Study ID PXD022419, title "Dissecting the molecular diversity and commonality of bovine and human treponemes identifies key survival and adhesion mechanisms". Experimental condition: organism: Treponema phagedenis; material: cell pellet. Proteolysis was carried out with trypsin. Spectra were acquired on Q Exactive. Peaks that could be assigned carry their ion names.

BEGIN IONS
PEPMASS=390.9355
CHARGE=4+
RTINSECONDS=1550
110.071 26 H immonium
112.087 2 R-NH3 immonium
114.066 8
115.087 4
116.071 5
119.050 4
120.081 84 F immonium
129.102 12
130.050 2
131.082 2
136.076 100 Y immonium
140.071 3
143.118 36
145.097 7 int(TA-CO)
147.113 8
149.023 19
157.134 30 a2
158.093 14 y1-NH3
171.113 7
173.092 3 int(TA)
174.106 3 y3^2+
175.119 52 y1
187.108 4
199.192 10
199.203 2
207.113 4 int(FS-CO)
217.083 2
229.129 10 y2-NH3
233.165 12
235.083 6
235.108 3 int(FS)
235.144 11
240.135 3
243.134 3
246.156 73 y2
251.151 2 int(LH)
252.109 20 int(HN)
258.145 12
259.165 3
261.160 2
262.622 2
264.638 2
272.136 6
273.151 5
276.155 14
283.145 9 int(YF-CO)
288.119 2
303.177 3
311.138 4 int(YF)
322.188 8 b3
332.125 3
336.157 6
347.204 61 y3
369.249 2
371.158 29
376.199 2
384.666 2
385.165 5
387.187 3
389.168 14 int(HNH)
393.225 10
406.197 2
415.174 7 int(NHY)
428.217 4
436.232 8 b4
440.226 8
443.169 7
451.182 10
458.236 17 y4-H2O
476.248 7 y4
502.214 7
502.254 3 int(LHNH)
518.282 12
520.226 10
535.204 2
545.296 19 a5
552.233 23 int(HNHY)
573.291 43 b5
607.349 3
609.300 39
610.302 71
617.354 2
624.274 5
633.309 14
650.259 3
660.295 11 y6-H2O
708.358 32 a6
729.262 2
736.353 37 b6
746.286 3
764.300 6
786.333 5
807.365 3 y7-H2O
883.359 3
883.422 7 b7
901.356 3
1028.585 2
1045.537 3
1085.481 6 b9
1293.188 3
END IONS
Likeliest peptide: ALHNHYFSDETAR - 99%
PTMs: none
Chemical formula: C68H97N21O22
Intensity explained: 60%
Backbone bonds with an ion: 9 of 12
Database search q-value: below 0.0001
Order taken from the database: A1-H3, S8-D9
Looks chimeric with: AVSEAFR, charge 2, m/z 390.21; its peaks: 171.11 = b2, 258.15 = b3, 387.19 = b4, 393.23 = y3, 609.30 = y5